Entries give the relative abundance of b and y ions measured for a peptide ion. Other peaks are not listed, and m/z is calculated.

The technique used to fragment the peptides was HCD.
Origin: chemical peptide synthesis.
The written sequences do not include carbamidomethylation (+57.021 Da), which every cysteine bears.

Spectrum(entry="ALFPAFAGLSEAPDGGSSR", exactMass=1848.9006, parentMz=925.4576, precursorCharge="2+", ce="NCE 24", mz=[175.119,185.128,262.151,332.197,349.183,406.204,429.250,463.226,500.287,578.253,602.284,647.355,675.306,675.818,711.336,718.392,746.343,759.863,775.414,833.397,875.385,888.498,889.939,962.417,975.530,1075.501,1104.572,1132.523,1175.609,1203.560,1272.662,1350.628,1387.689,1421.666,1501.732,1518.718,1665.787], intensity=[0.6,6.5,0.8,5.2,0.7,0.6,1.6,5.5,5.4,0.5,0.1,8.8,21.5,1.3,0.4,8.8,12.5,100.0,3.5,35.0,8.3,6.5,0.2,22.5,2.3,5.4,1.7,25.0,4.2,17.2,0.1,8.1,0.3,2.7,0.3,14.1,0.7], assignment=["y1","b2","y2","b3","y3","y4","b4","y5","b5","y6","y13 2+","b6","y7","y14 2+","y15 2+","b7","y8","y16 2+","b8","y17 2+","y9","b9","y18 2+","y10","b10","y11","b11","y12","b12","y13","b13","y14","b14","y15","b16","y16","y17"])

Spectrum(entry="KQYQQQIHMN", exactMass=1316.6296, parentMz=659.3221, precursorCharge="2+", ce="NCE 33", mz=[133.061,257.161,264.101,338.674,401.160,402.704,420.224,514.244,527.775,531.245,593.295,642.303,676.341,770.361,804.400,898.420,917.484,1054.543,1061.483,1189.542], intensity=[100.0,8.9,13.4,2.6,41.1,3.2,4.6,7.4,33.9,2.8,8.1,10.6,5.2,5.9,6.8,3.9,18.9,3.6,12.1,2.5], assignment=["y1","b2","y2","b5 2+","y3","b6 2+","b3","y4","b8 2+","y8 2+","b9 2+","y5","b5","y6","b6","y7","b7","b8","y8","y9"])

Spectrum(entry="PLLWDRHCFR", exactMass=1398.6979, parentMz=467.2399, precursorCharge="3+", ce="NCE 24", mz=[175.119,211.144,324.228,388.193,445.706,538.746,595.288,625.334,651.830], intensity=[2.4,15.1,1.1,7.1,3.1,23.3,100.0,1.1,53.1], assignment=["y1","b2","b3","y5 2+","y6 2+","y7 2+","y8 2+","b5","y9 2+"])

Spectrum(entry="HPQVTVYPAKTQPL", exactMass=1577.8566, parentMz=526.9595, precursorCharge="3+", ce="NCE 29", mz=[132.102,229.155,235.119,282.150,377.727,459.258,462.246,563.294,586.356,657.393,662.362,675.862,754.446,825.425,917.509,993.515], intensity=[19.9,69.2,13.3,8.1,74.8,10.4,9.9,20.2,7.3,16.6,100.0,8.6,89.1,27.0,9.6,3.1], assignment=["y1","y2","b2","b5 2+","y7 2+","y8 2+","b4","b5","y5","y6","b6","b12 2+","y7","b7","y8","b9"])

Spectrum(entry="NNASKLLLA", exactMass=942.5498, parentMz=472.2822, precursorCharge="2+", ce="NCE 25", mz=[203.139,229.093,300.130,314.674,316.223,358.239,371.216,387.162,415.261,427.758,429.307,515.257,557.402,628.341,644.434,715.471,741.425,829.514,854.509], intensity=[75.3,91.6,40.5,1.6,2.9,1.0,18.6,6.7,7.8,23.0,2.6,4.6,11.7,23.9,79.6,89.7,100.0,5.9,16.1], assignment=["y2","b2","b3","b6 2+","y3","y7 2+","b7 2+","b4","y8 2+","b8 2+","y4","b5","y5","b6","y6","y7","b7","y8","b8"])

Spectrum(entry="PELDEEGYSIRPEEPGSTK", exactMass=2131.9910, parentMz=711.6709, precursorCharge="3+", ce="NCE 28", mz=[147.113,227.103,248.160,335.193,340.187,392.214,422.706,455.214,489.267,500.757,557.299,584.256,600.815,618.309,645.304,682.346,710.857,713.299,775.378,822.873,839.900,844.405,897.413,899.910,943.426,953.955,1000.506,1018.476,1200.622,1289.601], intensity=[8.5,81.4,7.3,1.9,17.1,1.2,1.1,17.6,25.2,2.0,1.8,6.3,7.0,3.3,10.7,3.7,28.0,5.1,20.1,9.3,28.2,6.2,51.0,1.3,1.6,100.0,2.2,36.7,1.6,1.7], assignment=["y1","b2","y2","y3","b3","y4","y8 2+","b4","y5","y9 2+","y10 2+","b5","y11 2+","y6","b11 2+","y12 2+","y13 2+","b6","y14 2+","b14 2+","y15 2+","y8","y16 2+","b16 2+","b17 2+","y17 2+","y9","y18 2+","y11","b11"])

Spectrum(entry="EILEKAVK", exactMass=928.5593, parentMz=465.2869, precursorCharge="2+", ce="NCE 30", mz=[147.113,243.134,246.181,317.218,344.224,356.218,400.766,445.313,485.261,574.356,684.393,687.440,783.461,800.524], intensity=[47.1,36.5,15.3,23.0,39.6,1.5,13.8,28.5,1.2,50.4,6.8,100.0,7.3,2.9], assignment=["y1","b2","y2","y3","y6 2+","b3","y7 2+","y4","b4","y5","b6","y6","b7","y7"])

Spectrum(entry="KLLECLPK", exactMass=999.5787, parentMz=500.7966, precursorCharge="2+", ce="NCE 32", mz=[147.113,242.186,244.166,355.270,646.323,757.428,759.407], intensity=[11.8,11.3,48.9,4.7,29.2,1.7,100.0], assignment=["y1","b2","y2","b3","y5","b6","y6"])

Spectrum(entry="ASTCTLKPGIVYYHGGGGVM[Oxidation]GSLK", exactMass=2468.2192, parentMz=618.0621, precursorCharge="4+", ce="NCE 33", mz=[147.113,159.076,260.197,347.229,404.250,480.903,508.253,551.286,569.956,589.785,607.298,612.654,640.321,650.349,650.354,671.316,684.031,707.376,720.851,737.375,764.397,771.057,775.045,777.393,800.068,805.903,821.419,854.430,878.440,918.477,975.019,1015.499,1178.562,1341.626], intensity=[23.9,31.6,8.8,4.3,13.0,2.8,38.5,19.7,21.6,12.9,2.6,12.0,5.0,3.4,3.4,23.8,18.6,5.3,25.2,44.5,7.7,21.4,4.7,5.6,12.5,16.6,19.9,100.0,48.8,12.2,4.5,17.6,6.8,4.7], assignment=["y1","b2","y2","y3","y4","y14 3+","y11 2+","y5","y17 3+","y12 2+","b18 3+","y18 3+","b19 3+","y19 3+","y6","y13 2+","y20 3+","y7","y14 2+","y21 3+","y8","y22 3+","b23 3+","y15 2+","y23 3+","y16 2+","y9","y17 2+","y10","y18 2+","y19 2+","y11","y12","y13"])

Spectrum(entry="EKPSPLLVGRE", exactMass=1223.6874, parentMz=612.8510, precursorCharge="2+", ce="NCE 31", mz=[148.060,258.145,304.162,355.198,361.183,392.240,435.756,442.230,460.251,484.282,539.324,548.330,573.336,652.366,686.420,765.451,783.472,864.519,870.504,967.557], intensity=[2.8,4.6,0.6,1.5,7.1,30.0,3.8,4.7,8.6,41.7,2.1,10.6,8.7,0.4,2.5,0.5,31.1,0.4,10.4,100.0], assignment=["y1","b2","y2","b3","y3","y7 2+","y8 2+","b4","y4","y9 2+","b10 2+","y10 2+","y5","b6","y6","b7","y7","b8","y8","y9"])

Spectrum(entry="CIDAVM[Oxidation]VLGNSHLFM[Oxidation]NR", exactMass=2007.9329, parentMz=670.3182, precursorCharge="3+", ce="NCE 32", mz=[175.119,274.122,389.149,417.208,436.197,460.186,546.256,559.254,583.266,602.798,696.350,725.850,775.384,833.409,868.416,920.441,1034.484,1091.505,1204.589,1303.658], intensity=[70.1,77.7,100.0,16.2,9.8,33.7,43.6,15.3,58.9,51.7,43.6,59.2,15.5,33.0,90.5,16.7,10.7,82.0,44.7,10.2], assignment=["y1","b2","b3","y6 2+","y3","b4","y9 2+","b5","y4","y10 2+","y5","y12 2+","y13 2+","y6","y15 2+","y7","y8","y9","y10","y11"])

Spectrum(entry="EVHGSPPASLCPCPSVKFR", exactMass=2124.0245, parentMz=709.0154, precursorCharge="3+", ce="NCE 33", mz=[175.119,229.118,304.145,322.187,352.672,366.177,367.221,388.190,423.199,431.706,447.237,450.282,488.248,495.763,510.231,549.351,568.264,575.778,607.283,636.383,675.836,704.336,733.436,745.332,759.881,775.373,808.408,851.924,862.405,880.435,893.466,948.964,975.489,990.519,1135.520,1150.550,1263.634,1350.666,1421.703,1518.756], intensity=[9.4,0.7,2.6,5.4,5.3,15.4,9.2,3.7,11.2,9.0,9.1,5.9,3.3,25.3,27.1,2.7,1.8,12.7,4.3,4.9,0.7,1.1,68.5,0.8,2.6,9.8,22.7,1.4,20.4,1.8,11.3,1.5,13.0,100.0,5.9,15.0,2.0,2.1,1.4,1.6], assignment=["y1","b2","b6 2+","y2","b7 2+","b3","y6 2+","b8 2+","b4","b9 2+","y7 2+","y3","b10 2+","y8 2+","b5","y4","b11 2+","y9 2+","b6","y5","y11 2+","b7","y6","b14 2+","y13 2+","b8","y14 2+","y15 2+","b9","y16 2+","y7","y17 2+","b10","y8","b11","y9","y10","y11","y12","y13"])

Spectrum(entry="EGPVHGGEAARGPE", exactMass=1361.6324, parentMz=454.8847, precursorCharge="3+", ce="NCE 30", mz=[148.060,187.071,245.113,284.124,289.140,300.659,302.135,317.651,365.180,458.236,490.731,520.251,529.273,531.260,540.265,559.771,577.273,588.791,600.310,608.297,617.302,634.294,729.353,763.337,786.374,834.374,843.396,980.454,1079.523], intensity=[1.0,3.7,9.4,2.8,15.5,9.4,9.4,1.6,2.4,32.1,60.9,0.4,100.0,9.1,6.9,0.8,5.2,10.1,91.0,2.1,27.5,1.8,9.2,0.8,6.9,0.3,24.4,3.0,0.5], assignment=["y1","b2","y2","b3","b6 2+","y6 2+","y3","b7 2+","y7 2+","y4","y10 2+","b5","y5","b11 2+","y11 2+","b12 2+","b6","y12 2+","y6","b13 2+","y13 2+","b7","y7","b8","y8","b9","y9","y10","y11"])